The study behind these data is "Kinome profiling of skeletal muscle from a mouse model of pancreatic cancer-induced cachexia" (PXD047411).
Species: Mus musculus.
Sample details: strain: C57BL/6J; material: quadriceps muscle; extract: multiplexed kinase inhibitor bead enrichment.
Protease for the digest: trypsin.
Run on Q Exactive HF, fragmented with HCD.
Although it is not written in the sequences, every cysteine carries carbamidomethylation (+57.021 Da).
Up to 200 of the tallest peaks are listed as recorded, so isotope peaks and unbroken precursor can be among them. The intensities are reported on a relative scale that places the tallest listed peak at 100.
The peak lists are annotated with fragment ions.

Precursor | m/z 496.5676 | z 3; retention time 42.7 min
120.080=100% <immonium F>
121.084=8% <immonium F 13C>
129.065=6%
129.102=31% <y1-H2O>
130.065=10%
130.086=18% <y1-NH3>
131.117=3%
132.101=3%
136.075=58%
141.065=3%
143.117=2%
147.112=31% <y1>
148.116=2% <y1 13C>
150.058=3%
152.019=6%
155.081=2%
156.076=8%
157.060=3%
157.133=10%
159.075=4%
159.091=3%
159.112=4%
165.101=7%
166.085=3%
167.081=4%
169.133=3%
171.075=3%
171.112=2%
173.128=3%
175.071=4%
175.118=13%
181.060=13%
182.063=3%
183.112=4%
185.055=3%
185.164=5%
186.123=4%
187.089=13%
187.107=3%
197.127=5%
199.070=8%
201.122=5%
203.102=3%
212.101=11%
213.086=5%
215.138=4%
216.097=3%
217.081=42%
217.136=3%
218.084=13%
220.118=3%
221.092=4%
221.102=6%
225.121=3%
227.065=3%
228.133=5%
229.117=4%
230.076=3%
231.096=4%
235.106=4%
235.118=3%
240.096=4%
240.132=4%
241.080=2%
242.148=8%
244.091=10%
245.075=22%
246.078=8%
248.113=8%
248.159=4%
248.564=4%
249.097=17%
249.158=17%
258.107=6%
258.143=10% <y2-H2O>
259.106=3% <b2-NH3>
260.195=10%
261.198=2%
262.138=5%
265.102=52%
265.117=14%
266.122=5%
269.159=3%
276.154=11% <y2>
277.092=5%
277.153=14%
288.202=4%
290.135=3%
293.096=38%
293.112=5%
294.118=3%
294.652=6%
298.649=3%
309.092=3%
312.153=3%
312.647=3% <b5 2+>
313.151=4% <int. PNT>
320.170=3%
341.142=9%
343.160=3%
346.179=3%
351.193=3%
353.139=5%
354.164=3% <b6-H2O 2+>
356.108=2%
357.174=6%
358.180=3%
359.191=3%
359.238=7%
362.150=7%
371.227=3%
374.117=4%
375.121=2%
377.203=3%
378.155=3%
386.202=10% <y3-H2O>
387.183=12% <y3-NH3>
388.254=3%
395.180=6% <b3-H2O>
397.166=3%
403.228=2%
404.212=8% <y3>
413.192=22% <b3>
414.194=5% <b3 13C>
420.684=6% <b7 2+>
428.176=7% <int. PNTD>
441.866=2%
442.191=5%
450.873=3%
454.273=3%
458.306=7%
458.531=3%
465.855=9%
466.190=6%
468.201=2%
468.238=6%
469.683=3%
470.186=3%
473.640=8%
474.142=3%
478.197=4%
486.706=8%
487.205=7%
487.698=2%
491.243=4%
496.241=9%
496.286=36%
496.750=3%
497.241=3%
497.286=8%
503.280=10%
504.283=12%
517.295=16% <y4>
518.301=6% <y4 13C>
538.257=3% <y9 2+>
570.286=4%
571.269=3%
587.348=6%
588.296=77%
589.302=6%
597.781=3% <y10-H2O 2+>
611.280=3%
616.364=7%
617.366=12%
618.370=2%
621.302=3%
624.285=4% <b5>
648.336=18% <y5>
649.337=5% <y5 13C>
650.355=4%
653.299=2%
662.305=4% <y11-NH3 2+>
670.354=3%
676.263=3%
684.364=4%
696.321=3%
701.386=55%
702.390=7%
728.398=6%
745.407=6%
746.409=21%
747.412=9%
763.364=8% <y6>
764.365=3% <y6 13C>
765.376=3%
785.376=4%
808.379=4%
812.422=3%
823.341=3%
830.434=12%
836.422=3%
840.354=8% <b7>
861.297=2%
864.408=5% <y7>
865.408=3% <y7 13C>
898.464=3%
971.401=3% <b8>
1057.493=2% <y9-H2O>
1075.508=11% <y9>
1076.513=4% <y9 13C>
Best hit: FQHPNTDMLQEK
Reliability: very strong
Runners-up: -
PTMs: none
Calculated monoisotopic mass: 1486.6875 Da
Precursor mass error: -4.4 ppm
Share of listed intensity explained: 26%
Bond coverage: 8 of 11
Source protein: Caveolae-associated protein 2 (Cavin2, Q63918)
Protein positions: 11-22
Species: Mus musculus
Residues whose order the peaks leave open: F1-H3, P4-N5